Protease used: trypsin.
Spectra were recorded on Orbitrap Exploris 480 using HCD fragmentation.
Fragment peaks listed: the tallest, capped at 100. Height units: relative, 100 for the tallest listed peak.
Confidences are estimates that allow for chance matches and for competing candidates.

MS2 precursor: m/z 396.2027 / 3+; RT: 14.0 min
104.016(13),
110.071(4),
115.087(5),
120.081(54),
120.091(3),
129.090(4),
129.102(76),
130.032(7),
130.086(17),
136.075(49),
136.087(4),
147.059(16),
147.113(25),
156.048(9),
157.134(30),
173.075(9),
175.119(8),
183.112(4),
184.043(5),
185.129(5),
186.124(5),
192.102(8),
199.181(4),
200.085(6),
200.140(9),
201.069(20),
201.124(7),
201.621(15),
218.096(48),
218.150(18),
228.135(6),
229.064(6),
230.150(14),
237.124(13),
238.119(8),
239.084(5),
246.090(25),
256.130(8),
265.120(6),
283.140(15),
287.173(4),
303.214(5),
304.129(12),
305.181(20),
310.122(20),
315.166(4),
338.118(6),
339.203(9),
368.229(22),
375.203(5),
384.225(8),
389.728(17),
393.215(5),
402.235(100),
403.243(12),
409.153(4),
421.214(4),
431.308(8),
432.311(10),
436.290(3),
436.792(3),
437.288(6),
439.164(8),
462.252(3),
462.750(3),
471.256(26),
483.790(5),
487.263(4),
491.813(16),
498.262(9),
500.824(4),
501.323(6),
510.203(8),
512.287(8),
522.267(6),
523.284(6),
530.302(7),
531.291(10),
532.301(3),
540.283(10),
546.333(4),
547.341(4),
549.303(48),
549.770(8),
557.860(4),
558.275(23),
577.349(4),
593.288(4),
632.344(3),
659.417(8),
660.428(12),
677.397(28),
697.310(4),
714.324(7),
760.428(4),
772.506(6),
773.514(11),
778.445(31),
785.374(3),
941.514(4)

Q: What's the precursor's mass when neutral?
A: By the relation M = (m/z − 1.00728) × 3, M is 1185.586 Da.

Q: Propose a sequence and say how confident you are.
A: AC[Propionamide]YTKFPSAK
Estimated confidence: 90%

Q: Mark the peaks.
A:
120.08,imm F
129.10,y1-H2O+
130.09,y1-NH3+
136.08,imm Y
147.11,y1+
200.14,y2-H2O+
201.12,y2-NH3+
201.62,y4++
218.10,a2+
218.15,y2+
230.15,int(TK)
237.12,int(YT-CO)
238.12,int(PSA-H2O)
246.09,b2+
256.13,int(PSA)
265.12,int(YT)
287.17,y3-H2O+
305.18,y3+
310.12,int(C[Propionamide]Y-CO)
338.12,int(C[Propionamide]Y)
339.20,y6++
375.20,int(YTK-H2O)
384.23,y4-H2O+
389.73,y7++
393.22,int(YTK)
402.24,y4+
409.15,b3+
439.16,int(C[Propionamide]YT)
462.25,y8-H2O++
462.75,y8-NH3++
471.26,y8++
510.20,b4+
531.29,y5-H2O+
540.28,int(YTKF)
549.30,y5+
549.77,y9-NH3++
558.28,y9++
677.40,y6+
760.43,y7-H2O+
778.45,y7+
941.51,y8+

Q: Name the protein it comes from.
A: Tetratricopeptide TPR_2 repeat protein (Amuc_0544, B2UP12), residues 101 to 110.

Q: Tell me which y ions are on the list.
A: y1, y2, y3, y4, y5, y6, y7, y8 and y9.

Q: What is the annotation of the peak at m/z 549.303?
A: That peak, m/z 549.303, is y5+: the last 5 residues (FPSAK), charge 1+.